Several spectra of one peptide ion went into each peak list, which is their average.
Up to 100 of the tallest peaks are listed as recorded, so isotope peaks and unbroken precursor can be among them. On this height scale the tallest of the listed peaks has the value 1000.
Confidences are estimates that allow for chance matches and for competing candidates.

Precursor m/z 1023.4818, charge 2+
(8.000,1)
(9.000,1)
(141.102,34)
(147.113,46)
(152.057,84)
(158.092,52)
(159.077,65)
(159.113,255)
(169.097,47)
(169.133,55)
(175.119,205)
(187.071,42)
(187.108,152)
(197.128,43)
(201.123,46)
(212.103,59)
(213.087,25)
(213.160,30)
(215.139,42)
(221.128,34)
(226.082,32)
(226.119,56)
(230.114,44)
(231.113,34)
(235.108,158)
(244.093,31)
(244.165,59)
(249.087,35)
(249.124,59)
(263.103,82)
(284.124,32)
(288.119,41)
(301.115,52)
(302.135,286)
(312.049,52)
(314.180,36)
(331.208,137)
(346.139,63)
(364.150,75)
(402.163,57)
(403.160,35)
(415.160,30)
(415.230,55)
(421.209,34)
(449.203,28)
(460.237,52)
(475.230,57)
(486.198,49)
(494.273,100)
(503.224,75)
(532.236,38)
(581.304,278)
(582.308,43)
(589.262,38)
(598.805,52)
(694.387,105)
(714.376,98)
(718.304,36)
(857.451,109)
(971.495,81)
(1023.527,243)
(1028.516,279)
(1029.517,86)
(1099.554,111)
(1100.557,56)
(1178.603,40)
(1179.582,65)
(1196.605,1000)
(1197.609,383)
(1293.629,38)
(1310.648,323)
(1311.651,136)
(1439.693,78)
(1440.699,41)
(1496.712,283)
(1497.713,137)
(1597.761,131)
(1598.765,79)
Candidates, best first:
* SVDFTGENPAGNYISYGVR (0.99)
Modified residues: none | Elemental formula: C90H132N24O31 | Cleavages seen: 16 of 18 | Residues the ladder does not order: S1-V2, G17-V18
What each peak is: 158.09: y1-NH3 | 159.08: int TG | 159.11: a2 | 169.10: b2-H2O | 175.12: y1 | 187.07: int GE | 187.11: b2 | 201.12: int IS | 212.10: int NP | 221.13: int FT-CO | 226.08: int EN-H2O | 226.12: int PAG | 231.11: int FT-H2O | 235.11: int DF-CO | 244.09: int EN | 249.12: int FT | 263.10: int DF | 284.12: b3-H2O | 288.12: int TGE | 301.12: int GEN | 302.14: b3 | 314.18: y3-NH3 | 331.21: y3 | 346.14: int DFT-H2O | 364.15: int DFT | 402.16: int TGEN | 421.21: a4 | 449.20: b4 | 494.27: y4 | 503.22: int PAGNY | 532.24: b5-H2O | 581.30: y5 | 582.31: y5 isotope | 589.26: b6-H2O | 598.81: y11 2+ | 694.39: y6 | 718.30: b7-H2O | 857.45: y7 | 971.50: y8 | 1028.52: y9 | 1029.52: y9 isotope | 1099.55: y10 | 1100.56: y10 isotope | 1178.60: y11-H2O | 1179.58: y11-NH3 | 1196.61: y11 | 1197.61: y11 isotope | 1293.63: y12-NH3 | 1310.65: y12 | 1311.65: y12 isotope | 1439.69: y13 | 1440.70: y13 isotope | 1496.71: y14 | 1497.71: y14 isotope | 1597.76: y15 | 1598.77: y15 isotope

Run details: The sample under study is from Escherichia coli. Fragmentation used: HCD.